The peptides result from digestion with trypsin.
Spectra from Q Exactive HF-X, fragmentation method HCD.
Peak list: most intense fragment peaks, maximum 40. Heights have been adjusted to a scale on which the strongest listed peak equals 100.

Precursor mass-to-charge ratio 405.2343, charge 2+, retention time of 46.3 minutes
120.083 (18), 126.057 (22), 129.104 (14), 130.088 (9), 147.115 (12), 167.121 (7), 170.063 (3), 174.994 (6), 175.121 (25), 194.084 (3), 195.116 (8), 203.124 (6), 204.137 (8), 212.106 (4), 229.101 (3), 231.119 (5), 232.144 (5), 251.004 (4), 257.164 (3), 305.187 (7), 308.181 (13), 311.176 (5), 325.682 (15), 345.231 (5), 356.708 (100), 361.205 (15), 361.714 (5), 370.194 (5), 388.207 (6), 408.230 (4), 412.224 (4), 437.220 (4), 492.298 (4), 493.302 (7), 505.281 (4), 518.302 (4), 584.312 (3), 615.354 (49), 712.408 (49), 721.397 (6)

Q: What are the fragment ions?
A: [(147.115, "y1"), (204.137, "y2"), (305.187, "y3"), (518.302, "y5"), (615.354, "y6"), (308.181, "y6++"), (712.408, "y7"), (356.708, "y7++"), (195.116, "b2"), (505.281, "b5"), (129.104, "y1-H2O"), (130.088, "y1-NH3"), (388.207, "b4-H2O"), (167.121, "a2"), (212.106, "internal PN"), (311.176, "internal PNV"), (408.230, "internal PPNV"), (412.224, "internal PNVT")]

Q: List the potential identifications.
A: PPPNVTGK
Certainty: 99%

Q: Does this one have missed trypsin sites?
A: No missed cleavages.

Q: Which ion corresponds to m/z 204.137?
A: You are looking at y2 at m/z 204.137, which corresponds to the last 2 residues (GK), charge 1+.